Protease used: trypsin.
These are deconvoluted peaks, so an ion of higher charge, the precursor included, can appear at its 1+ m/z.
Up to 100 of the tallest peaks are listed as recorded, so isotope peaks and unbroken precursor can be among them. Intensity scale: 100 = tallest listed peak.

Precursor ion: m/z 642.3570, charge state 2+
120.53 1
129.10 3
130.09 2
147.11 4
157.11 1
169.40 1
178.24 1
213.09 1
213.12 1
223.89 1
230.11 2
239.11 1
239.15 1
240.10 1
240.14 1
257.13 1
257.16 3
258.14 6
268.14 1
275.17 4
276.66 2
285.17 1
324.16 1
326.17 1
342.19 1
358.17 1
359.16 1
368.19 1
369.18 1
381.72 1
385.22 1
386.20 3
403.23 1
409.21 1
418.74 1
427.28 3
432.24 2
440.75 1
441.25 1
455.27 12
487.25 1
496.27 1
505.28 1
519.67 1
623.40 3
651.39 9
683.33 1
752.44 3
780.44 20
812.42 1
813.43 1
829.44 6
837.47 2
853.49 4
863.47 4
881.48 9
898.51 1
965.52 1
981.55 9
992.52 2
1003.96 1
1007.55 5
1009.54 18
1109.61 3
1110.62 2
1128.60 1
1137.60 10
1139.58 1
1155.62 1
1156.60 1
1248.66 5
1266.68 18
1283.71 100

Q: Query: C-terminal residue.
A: Lysine [K].

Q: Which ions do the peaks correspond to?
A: 147.11 -> y1 +K, 275.17 -> y2 +Q, 403.23 -> y3 +Q, 829.44 -> y7, 285.17 -> b2 +RQ, 342.19 -> b3 +G, 455.27 -> b4 +L, 276.66 -> b5++ +P, 651.39 -> b6 +V, 780.44 -> b7 +E, 881.48 -> b8 +T, 441.25 -> b8++, 1009.54 -> b9 +Q, 505.28 -> b9++, 1137.60 -> b10 +Q, 129.10 -> y1-H2O, 130.09 -> y1-NH3, 257.16 -> y2-H2O, 258.14 -> y2-NH3, 385.22 -> y3-H2O, 386.20 -> y3-NH3, 487.25 -> y4-NH3, 812.42 -> y7-NH3, 1109.61 -> y10-H2O, 268.14 -> b2-NH3, 381.72 -> b7-H2O++, 863.47 -> b8-H2O, 432.24 -> b8-H2O++, 992.52 -> b9-NH3, 496.27 -> b9-H2O++, 427.28 -> a4, 623.40 -> a6, 752.44 -> a7, 853.49 -> a8, 981.55 -> a9, 1283.71 -> prec, 230.11 -> internal-TQ, 326.17 -> internal-PVE, 358.17 -> internal-TQQ, 683.33 -> internal-PVETQQ

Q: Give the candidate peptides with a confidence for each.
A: RQGLPVETQQK (prob. 99%)

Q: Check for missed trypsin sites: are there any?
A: 1 (after R1).

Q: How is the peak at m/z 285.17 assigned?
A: Ion b2 is the peak at m/z 285.17: the first 2 residues (RQ), charge 1+.

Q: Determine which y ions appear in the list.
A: y1, y2, y3 and y7.

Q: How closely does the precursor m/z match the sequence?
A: A theoretical m/z of 642.3570 puts the error at +0.1 ppm.